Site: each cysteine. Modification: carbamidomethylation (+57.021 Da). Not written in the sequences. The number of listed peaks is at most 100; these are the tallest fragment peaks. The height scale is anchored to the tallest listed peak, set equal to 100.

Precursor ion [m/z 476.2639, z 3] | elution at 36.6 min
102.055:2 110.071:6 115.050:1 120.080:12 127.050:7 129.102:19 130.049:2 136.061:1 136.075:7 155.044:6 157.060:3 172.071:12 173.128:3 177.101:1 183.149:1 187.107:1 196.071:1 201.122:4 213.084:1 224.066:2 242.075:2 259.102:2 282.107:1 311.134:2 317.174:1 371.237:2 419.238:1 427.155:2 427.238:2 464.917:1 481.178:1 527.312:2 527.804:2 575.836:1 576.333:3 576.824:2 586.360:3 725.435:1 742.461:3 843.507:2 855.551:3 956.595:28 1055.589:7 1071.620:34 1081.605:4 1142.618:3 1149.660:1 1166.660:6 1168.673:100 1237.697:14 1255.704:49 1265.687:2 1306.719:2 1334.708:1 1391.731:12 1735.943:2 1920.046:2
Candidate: GNSPDTLRQGRLL, high
PTMs: none; Formula: C59H103N21O20; Calculated mass: 1425.7688 Da; Backbone bonds with an ion: 7 of 12; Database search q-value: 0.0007; Protein: Chymotrypsin-like elastase family member 2A (Cela2a, P05208); Order not shown by the fragments: G1-N2, Q9-L13
Peak identities: 1168.673 (y10); 1255.704 (y11); 1071.620 (y9); 956.595 (y8); 1237.697 (y11-18); 172.071 (b2); 155.044 (b2-17); 855.551 (y7); 576.333 (y10-17^2+); 586.360 (y5); 742.461 (y6); 259.102 (b3); 527.804 (y9-17^2+); 527.312 (y9-18^2+); 371.237 (internal-TLR); 242.075 (b3-17); 419.238 (y11^3+); 575.836 (y10-18^2+); 213.084 (internal-PD); 725.435 (y6-17)

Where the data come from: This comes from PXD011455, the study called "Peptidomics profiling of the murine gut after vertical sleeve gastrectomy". The sample analysed here came from Mus musculus. The study asks whether raised plasma GLP-1 and PYY after bariatric surgery come from changes in gut hormone production. Peptides were profiled in stomach, intestinal regions and pancreas of mice after vertical sleeve gastrectomy or sham surgery. Sample details: extract: 80% acetonitrile supernatant, HLB solid phase extraction, reduced and alkylated peptides. Sample preparation did not include digestion with a protease. Mass spectrometer used: Q Exactive.